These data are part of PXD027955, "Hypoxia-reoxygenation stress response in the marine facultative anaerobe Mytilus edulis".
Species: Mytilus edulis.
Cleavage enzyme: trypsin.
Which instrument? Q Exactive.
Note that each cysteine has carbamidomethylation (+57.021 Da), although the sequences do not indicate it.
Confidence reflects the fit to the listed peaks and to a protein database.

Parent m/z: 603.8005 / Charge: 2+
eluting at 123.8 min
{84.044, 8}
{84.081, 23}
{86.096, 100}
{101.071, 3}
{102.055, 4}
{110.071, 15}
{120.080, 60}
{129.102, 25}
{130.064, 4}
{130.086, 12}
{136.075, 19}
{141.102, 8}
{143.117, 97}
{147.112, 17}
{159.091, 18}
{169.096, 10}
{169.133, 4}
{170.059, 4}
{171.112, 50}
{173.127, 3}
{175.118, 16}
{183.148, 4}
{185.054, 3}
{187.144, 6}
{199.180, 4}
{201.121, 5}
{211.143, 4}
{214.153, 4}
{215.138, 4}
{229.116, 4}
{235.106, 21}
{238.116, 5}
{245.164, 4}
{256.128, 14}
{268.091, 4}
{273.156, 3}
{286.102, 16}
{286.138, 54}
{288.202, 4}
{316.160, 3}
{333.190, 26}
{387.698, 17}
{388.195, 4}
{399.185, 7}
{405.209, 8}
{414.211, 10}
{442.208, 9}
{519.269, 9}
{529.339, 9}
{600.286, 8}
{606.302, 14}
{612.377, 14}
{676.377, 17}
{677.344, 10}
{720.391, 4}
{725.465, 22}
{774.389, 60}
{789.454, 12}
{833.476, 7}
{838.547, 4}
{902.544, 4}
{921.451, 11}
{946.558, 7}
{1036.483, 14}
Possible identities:
1) GLDFPASWWK (99%)
Mods: none; Chemical formula: C60H79N13O14; Theoretical neutral mass: 1205.5869 Da; Intensity explained: 69%; Protein's organism: Mytilus edulis; Neutral mass: 1205.586 Da; Order not fixed by the main ion series: G1-L2
Identified fragments:
  84.081 imm K-NH3
  86.096 imm L/I
  120.080 imm F
  129.102 y1-H2O
  130.086 y1-NH3
  141.102 int. PA-CO
  143.117 a2
  147.112 y1
  159.091 imm W
  169.096 int. PA
  171.112 b2
  201.121 int. LD-CO
  229.116 int. LD
  238.116 int. PAS-H2O
  256.128 int. PAS
  286.138 b3
  316.160 y2-NH3
  333.190 y2
  387.698 y6 2+
  442.208 int. PASW
  519.269 y3
  606.302 y4
  677.344 y5
  774.389 y6
  921.451 y7
  1036.483 y8